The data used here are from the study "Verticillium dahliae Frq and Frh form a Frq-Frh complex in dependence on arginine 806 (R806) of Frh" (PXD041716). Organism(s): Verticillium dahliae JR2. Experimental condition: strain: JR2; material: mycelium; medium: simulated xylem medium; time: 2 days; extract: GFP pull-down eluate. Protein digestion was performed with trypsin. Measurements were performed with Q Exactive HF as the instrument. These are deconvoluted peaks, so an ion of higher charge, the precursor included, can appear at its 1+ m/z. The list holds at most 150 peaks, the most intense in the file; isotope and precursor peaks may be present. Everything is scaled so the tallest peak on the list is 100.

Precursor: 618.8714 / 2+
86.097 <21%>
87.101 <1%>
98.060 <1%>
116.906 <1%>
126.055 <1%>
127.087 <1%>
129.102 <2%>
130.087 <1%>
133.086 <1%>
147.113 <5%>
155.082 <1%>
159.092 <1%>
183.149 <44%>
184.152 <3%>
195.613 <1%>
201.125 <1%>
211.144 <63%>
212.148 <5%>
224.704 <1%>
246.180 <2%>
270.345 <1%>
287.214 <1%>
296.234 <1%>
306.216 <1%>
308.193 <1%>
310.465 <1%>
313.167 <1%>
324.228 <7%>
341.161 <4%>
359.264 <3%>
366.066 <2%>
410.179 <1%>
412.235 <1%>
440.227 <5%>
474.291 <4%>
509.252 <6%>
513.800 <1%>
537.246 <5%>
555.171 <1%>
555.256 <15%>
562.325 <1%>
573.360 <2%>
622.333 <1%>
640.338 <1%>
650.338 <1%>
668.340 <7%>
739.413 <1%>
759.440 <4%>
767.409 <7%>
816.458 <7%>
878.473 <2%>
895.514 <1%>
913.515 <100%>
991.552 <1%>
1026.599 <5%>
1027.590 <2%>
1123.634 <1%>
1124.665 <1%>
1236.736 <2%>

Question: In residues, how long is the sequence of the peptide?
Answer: Residue count: 11.

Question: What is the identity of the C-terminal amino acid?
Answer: Lysine (K)

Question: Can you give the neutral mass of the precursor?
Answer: The calculation (m/z − 1.00728) × 2 returns 1235.728 Da.

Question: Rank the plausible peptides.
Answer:
  LPIPGWVDIVK - confident

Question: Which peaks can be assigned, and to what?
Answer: [(86.097, "imm L/I"), (87.101, "imm L/I isotope"), (127.087, "internal-PG-CO"), (129.102, "y1-H2O"), (130.087, "y1-NH3"), (147.113, "y1"), (155.082, "internal-PG"), (159.092, "imm W"), (183.149, "a2"), (184.152, "a2 isotope"), (211.144, "b2"), (212.148, "b2 isotope"), (246.180, "y2"), (296.234, "a3"), (306.216, "b3-H2O"), (324.228, "b3"), (341.161, "internal-PGW"), (359.264, "y3"), (440.227, "internal-PGWV"), (474.291, "y4"), (513.800, "y9++"), (555.256, "internal-PGWVD"), (562.325, "y10++"), (573.360, "y5"), (668.340, "internal-PGWVDI"), (759.440, "y6"), (816.458, "y7"), (878.473, "b8"), (895.514, "y8-H2O"), (913.515, "y8"), (991.552, "b9"), (1026.599, "y9"), (1123.634, "y10"), (1236.736, "prec")]